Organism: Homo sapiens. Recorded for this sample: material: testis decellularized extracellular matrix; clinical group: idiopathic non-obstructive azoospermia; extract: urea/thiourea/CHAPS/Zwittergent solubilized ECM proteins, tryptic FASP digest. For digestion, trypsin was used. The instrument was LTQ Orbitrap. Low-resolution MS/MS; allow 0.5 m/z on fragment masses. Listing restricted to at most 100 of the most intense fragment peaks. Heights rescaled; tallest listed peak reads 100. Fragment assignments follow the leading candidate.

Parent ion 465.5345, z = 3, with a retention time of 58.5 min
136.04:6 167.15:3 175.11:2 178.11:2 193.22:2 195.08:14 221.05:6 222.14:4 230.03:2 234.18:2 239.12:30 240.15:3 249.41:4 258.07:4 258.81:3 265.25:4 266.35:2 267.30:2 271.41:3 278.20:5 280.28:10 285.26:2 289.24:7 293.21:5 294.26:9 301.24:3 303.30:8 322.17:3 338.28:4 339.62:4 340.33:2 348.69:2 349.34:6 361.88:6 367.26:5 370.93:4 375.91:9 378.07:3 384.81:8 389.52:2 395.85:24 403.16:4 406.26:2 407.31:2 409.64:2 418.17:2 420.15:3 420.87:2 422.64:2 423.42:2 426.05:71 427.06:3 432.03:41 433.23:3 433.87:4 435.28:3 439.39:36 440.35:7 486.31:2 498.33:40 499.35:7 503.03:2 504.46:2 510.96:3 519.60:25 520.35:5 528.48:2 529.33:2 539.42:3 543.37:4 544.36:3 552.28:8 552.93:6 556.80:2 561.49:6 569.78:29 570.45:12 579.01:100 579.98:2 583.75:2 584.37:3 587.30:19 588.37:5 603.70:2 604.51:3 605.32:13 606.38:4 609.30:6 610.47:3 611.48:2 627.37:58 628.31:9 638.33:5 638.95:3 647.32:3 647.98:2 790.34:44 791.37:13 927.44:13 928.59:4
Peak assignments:
m/z 175.11: y1 +R
m/z 338.28: y2 +Y
m/z 498.33: y3 +C(+57.02)
m/z 627.37: y4 +E
m/z 790.34: y5 +Y
m/z 395.85: y5^2+
m/z 927.44: y6 +H
m/z 579.01: y8^2+ +TQ
m/z 647.32: y9^2+ +H
m/z 432.03: y9^3+
m/z 239.12: b2 +TH
m/z 605.32: b5 +TQH
m/z 609.30: y4-H2O
m/z 569.78: y8-H2O^2+
m/z 322.17: b3-H2O
m/z 587.30: b5-H2O
m/z 375.91: b6-H2O^2+
m/z 136.04: immonium Y
m/z 499.35: y3 M+1
m/z 588.37: b5-H2O M+1
m/z 606.38: b5 M+1
m/z 610.47: y4-H2O M+1
m/z 628.31: y4 M+1
m/z 791.37: y5 M+1
m/z 928.59: y6 M+1
Interpretation: THTQHYEC(+57.02)YR
Est. probability: 90%
Modified residues: carbamidomethylation on C8
Bonds covered: 8 of 9